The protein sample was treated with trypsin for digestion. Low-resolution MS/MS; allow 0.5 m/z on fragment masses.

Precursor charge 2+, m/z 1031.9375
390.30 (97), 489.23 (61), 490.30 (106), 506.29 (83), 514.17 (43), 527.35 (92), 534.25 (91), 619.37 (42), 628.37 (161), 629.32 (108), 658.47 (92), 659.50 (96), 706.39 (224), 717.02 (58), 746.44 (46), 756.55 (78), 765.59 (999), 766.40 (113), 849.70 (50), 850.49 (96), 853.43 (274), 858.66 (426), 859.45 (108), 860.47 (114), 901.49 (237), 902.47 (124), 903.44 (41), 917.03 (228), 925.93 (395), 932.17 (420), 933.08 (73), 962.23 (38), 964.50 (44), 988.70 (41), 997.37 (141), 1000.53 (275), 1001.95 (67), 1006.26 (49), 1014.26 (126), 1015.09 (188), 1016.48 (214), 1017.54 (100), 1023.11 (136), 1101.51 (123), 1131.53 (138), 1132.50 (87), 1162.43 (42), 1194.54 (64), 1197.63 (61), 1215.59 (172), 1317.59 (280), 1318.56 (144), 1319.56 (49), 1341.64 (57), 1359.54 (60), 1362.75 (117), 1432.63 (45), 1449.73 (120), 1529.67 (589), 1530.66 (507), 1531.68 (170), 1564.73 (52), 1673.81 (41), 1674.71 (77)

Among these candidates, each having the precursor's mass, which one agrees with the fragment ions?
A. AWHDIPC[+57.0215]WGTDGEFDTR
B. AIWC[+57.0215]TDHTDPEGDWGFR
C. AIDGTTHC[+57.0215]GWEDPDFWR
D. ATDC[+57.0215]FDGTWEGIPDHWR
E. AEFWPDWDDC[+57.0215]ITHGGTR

Result: E, AEFWPDWDDC[+57.0215]ITHGGTR. Series b and y, matched ions: 2 for A, 3 for B, 2 for C, 0 for D and 18 for E.

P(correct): 99%
Identified fragments:
390.30: y4
506.29: a4
527.35: y5
534.25: b4
628.37: y6
659.50: y11²⁺
717.02: y12²⁺
746.44: b6
765.59: y13²⁺
858.66: y14²⁺
901.49: y8
902.47: y8+i
932.17: y15²⁺
1016.48: y9
1017.54: y9+i
1023.11: precursor-H2O²⁺
1131.53: y10
1132.50: y10+i
1162.43: b9
1317.59: y11
1318.56: y11+i
1432.63: y12
1529.67: y13
1530.66: y13+i
1673.81: b13